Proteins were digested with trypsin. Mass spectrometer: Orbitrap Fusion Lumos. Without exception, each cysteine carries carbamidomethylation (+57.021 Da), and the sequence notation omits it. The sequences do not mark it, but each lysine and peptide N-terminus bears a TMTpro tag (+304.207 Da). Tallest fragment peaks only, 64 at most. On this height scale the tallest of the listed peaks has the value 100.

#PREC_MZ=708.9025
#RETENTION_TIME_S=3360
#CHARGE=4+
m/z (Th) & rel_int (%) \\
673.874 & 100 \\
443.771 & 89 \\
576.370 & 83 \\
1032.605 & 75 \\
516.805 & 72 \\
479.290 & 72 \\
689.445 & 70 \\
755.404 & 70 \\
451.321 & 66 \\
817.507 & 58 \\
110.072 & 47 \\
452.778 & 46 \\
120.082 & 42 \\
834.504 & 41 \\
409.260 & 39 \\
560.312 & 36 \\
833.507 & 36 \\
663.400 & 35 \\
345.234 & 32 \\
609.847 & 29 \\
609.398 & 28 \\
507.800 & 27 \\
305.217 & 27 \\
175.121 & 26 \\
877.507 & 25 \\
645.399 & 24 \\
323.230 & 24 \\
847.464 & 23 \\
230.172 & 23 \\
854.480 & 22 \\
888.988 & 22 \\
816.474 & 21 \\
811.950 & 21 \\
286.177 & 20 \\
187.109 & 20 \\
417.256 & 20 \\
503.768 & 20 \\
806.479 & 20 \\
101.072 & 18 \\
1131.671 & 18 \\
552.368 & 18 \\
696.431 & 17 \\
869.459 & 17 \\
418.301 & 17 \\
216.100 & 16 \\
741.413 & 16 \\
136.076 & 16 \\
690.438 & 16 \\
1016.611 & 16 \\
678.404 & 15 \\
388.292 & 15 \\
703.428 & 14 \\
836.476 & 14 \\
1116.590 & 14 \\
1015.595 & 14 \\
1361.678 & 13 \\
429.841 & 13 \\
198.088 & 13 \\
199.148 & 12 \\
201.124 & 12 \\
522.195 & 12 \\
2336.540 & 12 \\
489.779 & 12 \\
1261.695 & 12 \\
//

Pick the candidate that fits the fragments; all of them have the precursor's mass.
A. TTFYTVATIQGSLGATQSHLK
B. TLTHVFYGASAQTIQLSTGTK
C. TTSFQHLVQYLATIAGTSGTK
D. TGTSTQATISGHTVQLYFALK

The answer is C. Tally of matched b and y ions: 1 for A, 3 for B, 14 for C and 1 for D.

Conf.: 0.99
Fragment ions: [(673.874, "b9(2+)"), (755.404, "b10(2+)"), (451.321, "y1"), (110.072, "imm(H)"), (120.082, "imm(F)"), (560.312, "b7(2+)"), (609.847, "b8(2+)"), (609.398, "y3"), (305.217, "tag ion"), (847.464, "b12(2+)"), (854.480, "y6"), (888.988, "b13-H2O(2+)"), (811.950, "b11(2+)"), (286.177, "LAT internal"), (503.768, "b6(2+)"), (101.072, "imm(Q)"), (552.368, "y2"), (696.431, "y4"), (869.459, "b5"), (741.413, "b4"), (136.076, "imm(Y)"), (678.404, "y4-H2O"), (836.476, "y6-H2O")]